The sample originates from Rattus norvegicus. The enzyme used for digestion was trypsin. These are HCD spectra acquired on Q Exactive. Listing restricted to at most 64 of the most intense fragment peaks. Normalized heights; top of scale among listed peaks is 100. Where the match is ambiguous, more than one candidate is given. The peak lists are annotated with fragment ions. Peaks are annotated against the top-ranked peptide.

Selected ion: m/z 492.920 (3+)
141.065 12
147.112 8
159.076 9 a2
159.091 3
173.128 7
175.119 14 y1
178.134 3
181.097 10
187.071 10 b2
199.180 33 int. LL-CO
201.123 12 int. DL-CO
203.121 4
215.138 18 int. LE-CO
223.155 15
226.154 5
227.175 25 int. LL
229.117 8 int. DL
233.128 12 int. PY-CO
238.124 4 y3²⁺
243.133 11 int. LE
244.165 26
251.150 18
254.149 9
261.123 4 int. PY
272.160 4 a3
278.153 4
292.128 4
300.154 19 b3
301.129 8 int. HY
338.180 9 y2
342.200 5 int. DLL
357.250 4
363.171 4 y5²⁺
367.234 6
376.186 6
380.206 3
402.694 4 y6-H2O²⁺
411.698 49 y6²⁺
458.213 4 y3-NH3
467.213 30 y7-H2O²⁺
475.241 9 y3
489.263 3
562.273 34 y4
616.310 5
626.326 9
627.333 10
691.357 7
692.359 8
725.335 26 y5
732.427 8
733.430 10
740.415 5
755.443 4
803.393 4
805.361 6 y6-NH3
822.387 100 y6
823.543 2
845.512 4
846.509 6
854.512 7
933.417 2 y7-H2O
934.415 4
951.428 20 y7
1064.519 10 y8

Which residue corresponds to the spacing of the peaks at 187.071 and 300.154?
The gap is 113.083, which matches leucine or isoleucine (L/I), residue mass 113.084.

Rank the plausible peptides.
ADLLLEPYSHYR, 99%